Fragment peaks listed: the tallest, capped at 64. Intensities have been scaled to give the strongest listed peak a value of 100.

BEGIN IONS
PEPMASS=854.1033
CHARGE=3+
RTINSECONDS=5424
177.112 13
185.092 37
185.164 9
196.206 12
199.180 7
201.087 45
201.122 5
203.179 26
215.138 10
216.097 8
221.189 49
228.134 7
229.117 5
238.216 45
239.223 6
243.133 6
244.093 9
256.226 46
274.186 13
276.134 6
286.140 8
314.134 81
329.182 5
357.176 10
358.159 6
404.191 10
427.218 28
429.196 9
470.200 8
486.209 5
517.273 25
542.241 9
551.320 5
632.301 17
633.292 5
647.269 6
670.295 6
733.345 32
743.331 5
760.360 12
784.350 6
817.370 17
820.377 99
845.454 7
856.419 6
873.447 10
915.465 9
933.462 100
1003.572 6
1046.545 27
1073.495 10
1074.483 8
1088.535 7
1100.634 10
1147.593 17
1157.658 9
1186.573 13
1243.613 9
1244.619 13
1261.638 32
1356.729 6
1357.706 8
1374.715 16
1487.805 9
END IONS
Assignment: [+42.0106]-AAELDQFQQLLNTLLSTDNEVR (0.99)
Chemical formula: C110H178N30O40
Matched intensity: 69%
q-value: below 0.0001
Source protein: TOG domain-containing protein (100114314, A0A7M7G908)
Location: 2-23
Neutral mass: 2559.288 Da
Order not shown by the fragments: A1-A2, N19-E20, V21-R22
Peak annotations: y2 (274.186), y4 (517.273), y5 (632.301), y6 (733.345), y7 (820.377), y8 (933.462), y9 (1046.545), y10 (1147.593), y11 (1261.638), y12 (1374.715), y13 (1487.805), b2 (185.092), b3 (314.134), b4 (427.218), b5 (542.241), b6 (670.295), b7 (817.370), b9 (1073.495), b10 (1186.573), y11-18 (1243.613), y11-17 (1244.619), y12-17 (1357.706), a3 (286.140), internal AE (201.087), internal LS (201.122), internal TL (215.138), internal NT (216.097), internal LN (228.134), internal LD (229.117), internal EL (243.133), internal DQ (244.093), internal QF (276.134), internal LNT (329.182), internal LDQ (357.176), internal ELD (358.159), internal QFQ (404.191), internal AELD (429.196)

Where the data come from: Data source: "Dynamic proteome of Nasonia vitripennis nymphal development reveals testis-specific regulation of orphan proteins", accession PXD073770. Sample from Nasonia vitripennis. The peptides result from digestion with trypsin. Note that the instrument was Q Exactive HF.